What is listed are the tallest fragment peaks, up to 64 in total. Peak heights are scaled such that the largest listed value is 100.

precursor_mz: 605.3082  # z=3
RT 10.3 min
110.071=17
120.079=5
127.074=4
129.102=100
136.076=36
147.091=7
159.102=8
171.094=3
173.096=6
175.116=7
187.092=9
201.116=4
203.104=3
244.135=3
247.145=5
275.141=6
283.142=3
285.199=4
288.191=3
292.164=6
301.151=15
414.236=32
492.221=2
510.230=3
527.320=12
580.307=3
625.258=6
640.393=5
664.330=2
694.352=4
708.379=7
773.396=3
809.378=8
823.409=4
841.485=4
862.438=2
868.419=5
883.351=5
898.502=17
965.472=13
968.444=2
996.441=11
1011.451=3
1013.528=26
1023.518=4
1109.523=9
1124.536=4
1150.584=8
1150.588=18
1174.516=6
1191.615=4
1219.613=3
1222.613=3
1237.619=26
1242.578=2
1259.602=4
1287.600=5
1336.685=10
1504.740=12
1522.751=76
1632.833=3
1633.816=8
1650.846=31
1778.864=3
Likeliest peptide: YKGEVSHDGSNLIIN(-17.03)GK
How sure: 75%
Alternative assignments: anything else [25%]
Annotation:
mz,ion
129.102,y1-H2O
1522.751,y15
136.076,immonium Y
414.236,y4
1650.846,y16
1237.619,y12
1013.528,y10
898.502,y9
110.071,immonium H
301.151,y3
527.320,y5
1504.740,y15-H2O
1336.685,y13
1633.816,y16-NH3
1150.584,y11
1174.516,b11
292.164,b2
275.141,b2-NH3
1287.600,b12
1259.602,a12
841.485,y8
1219.613,y12-H2O
1632.833,y16-H2O
283.142,y3-H2O
664.330,b6

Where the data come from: Cleavage enzyme: trypsin.